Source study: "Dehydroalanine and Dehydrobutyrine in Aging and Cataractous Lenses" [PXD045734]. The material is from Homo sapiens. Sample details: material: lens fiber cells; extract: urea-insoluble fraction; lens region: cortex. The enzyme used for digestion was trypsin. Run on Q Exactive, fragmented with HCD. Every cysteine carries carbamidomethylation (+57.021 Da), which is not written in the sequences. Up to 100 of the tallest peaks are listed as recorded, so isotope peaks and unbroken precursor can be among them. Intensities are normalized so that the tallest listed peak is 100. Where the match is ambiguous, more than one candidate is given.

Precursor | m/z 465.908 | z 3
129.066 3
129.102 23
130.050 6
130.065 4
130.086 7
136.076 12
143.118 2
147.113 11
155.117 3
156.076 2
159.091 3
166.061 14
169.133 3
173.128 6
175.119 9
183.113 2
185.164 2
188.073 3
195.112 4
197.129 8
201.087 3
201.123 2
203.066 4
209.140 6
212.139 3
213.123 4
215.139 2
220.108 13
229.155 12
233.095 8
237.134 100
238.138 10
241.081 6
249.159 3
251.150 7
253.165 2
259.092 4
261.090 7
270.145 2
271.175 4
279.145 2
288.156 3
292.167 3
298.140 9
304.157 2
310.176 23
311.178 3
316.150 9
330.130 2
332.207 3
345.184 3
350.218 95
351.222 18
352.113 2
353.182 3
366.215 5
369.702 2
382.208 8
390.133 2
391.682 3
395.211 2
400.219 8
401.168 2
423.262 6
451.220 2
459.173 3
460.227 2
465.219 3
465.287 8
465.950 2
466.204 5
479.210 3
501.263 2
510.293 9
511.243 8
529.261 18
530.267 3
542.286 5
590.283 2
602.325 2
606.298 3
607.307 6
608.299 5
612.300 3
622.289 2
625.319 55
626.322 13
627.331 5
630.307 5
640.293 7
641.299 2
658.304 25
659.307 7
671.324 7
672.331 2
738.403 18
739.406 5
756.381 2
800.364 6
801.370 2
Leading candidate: KAAEEEIN(deam)SLYK
Conf.: 0.99
Matched intensity: 41%
Bonds covered: 9 of 11
Species: Homo sapiens
Precursor neutral mass: 1394.702 Da
Residues whose order the peaks leave open: K1-A3
Assigned peaks:
y1-18: 129.102
y1-17: 130.086
immonium Y: 136.076
y1: 147.113
b2-17: 183.113
b3-18: 253.165
b3: 271.175
y2-18: 292.167
int(IN(deam)S-18): 298.140
y5-18^2: 304.157
y2: 310.176
y2 13C: 311.178
int(IN(deam)S): 316.150
int(AEE): 330.130
y6^2: 369.702
b4-18: 382.208
b4: 400.219
int(AAEE): 401.168
y3: 423.262
int(AEEE): 459.173
precursor-17^3: 460.227
int(N(deam)SLY): 479.210
a5: 501.263
y4: 510.293
b5: 529.261
b5 13C: 530.267
y5-18: 607.307
y5: 625.319
y5 13C: 626.322
y5 13C2: 627.331
a6: 630.307
b6-18: 640.293
b6-18 13C: 641.299
b6: 658.304
b6 13C: 659.307
y6: 738.403
y6 13C: 739.406